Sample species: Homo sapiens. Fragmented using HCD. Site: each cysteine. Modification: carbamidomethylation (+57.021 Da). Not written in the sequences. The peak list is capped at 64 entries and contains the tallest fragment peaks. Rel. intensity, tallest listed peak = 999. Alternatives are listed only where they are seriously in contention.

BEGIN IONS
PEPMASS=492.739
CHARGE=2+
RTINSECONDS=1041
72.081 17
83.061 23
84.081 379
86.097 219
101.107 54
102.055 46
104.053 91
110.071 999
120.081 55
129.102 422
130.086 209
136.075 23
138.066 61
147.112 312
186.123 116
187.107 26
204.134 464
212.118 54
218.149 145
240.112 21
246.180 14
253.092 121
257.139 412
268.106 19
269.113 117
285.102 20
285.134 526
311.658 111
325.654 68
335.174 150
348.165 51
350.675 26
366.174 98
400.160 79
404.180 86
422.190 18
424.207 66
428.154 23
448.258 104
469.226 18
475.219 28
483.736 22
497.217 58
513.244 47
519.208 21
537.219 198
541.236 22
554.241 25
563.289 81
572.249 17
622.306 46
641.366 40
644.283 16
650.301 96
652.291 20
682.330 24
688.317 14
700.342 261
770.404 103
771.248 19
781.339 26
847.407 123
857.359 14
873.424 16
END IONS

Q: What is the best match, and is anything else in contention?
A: HFHDIMGK (prob. 99%)

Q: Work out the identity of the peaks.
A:
110.071 → imm. H
285.134 → b2
204.134 → y2
129.102 → y1-H2O
257.139 → a2
84.081 → imm. K-NH3
147.112 → y1
700.342 → y6
86.097 → imm. L/I
130.086 → y1-NH3
537.219 → b4
335.174 → y3
847.407 → y7
253.092 → int(HD)
269.113 → b4++
186.123 → y2-H2O
448.258 → y4
366.174 → int(HDI)
650.301 → b5
104.053 → imm. M
404.180 → b3-H2O
563.289 → y5
400.160 → int(FHD)
325.654 → b5++
424.207 → y7++
497.217 → int(HDIM)
120.081 → imm. F
101.107 → imm. K
513.244 → int(FHDI)
622.306 → a5
781.339 → b6
350.675 → y6++
187.107 → y2-NH3
682.330 → y6-H2O
483.736 → precursor-H2O++
519.208 → b4-H2O
422.190 → b3

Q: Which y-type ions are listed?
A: y1, y2, y3, y4, y5, y6 and y7.

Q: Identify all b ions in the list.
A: b2, b3, b4, b5 and b6.

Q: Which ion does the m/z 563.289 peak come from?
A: The signal at m/z 563.289 corresponds to y5, namely the last 5 residues (DIMGK), charge 1+.

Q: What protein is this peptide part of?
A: DAZ-associated protein 1 (DAZAP1, Q96EP5), residues 174 to 181.